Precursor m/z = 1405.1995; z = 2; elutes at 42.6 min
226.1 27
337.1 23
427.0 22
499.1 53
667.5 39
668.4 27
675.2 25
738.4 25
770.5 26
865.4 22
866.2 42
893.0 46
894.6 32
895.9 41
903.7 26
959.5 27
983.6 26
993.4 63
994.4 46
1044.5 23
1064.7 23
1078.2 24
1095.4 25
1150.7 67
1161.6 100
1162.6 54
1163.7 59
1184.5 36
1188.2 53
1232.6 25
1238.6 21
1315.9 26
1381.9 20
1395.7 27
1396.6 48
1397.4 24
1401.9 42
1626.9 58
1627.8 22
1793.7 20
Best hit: IGNPQPYNDGQPQPAAPAPASAPAPAPSK [90%]
Explained intensity: 46%; Backbone bonds with an ion: 10 of 28; Residues whose order the peaks leave open: I1-Q5, P6-Y7, N8-Q11, P12-A15, P19-S21, P23-A24, P25-K29
Interpreted peaks: {"y13": 1161.6, "y24++": 1150.7, "y11": 993.4, "y13 isotope": 1162.6, "y5": 499.1, "parent-H2O++": 1396.6, "y11 isotope": 994.4, "b8-H2O": 866.2, "y7": 667.5, "b11": 1184.5, "b7": 770.5, "y8": 738.4, "y14": 1232.6, "y12": 1064.7, "y20-NH3": 1793.7}

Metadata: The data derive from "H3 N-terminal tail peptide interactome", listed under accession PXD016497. Material from Xenopus laevis was analysed. Sample details: material: egg extract; extract: biotinylated H3.3 N-terminal tail peptide pull-down, streptavidin beads. Cleavage enzyme: trypsin. The instrument was Orbitrap Fusion, and the fragmentation method was HCD. Fragment m/z values are accurate only to about 0.5.